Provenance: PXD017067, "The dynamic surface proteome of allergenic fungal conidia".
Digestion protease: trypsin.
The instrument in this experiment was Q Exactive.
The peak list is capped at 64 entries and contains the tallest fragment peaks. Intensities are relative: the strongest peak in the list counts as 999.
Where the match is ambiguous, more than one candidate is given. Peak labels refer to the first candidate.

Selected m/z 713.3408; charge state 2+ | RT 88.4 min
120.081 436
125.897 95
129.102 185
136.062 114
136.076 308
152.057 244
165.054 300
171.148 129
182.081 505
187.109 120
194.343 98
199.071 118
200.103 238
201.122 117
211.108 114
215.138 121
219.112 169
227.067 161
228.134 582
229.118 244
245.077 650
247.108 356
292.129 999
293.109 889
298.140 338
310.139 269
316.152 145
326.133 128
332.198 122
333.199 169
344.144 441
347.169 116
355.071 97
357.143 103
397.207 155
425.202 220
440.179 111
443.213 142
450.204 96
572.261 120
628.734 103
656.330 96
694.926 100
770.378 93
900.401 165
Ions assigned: 182.081: y1 +Y, 310.139: y2 +Q, 245.077: b2 +ED, 344.144: b3 +V, 443.213: b4 +V, 572.261: b5 +E, 292.129: y2-H2O, 293.109: y2-NH3, 227.067: b2-H2O, 326.133: b3-H2O, 425.202: b4-H2O, 900.401: b9-H2O, 316.152: a3, 136.076: imm. Y
ID: EDVVESSATVVQY
ID confidence: high, 99%
PTMs: none
Elemental formula: C61H96N14O25
Theoretical neutral mass: 1424.6671 Da
Backbone bonds with an ion: 6 of 12
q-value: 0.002
From protein: Secreted beta-glucosidase sun1 (sun1, Q4WGL5)
Neutral mass: 1424.667 Da
Termini: one end was not made by the enzyme
Residues whose order the peaks leave open: E1-D2, S6-V11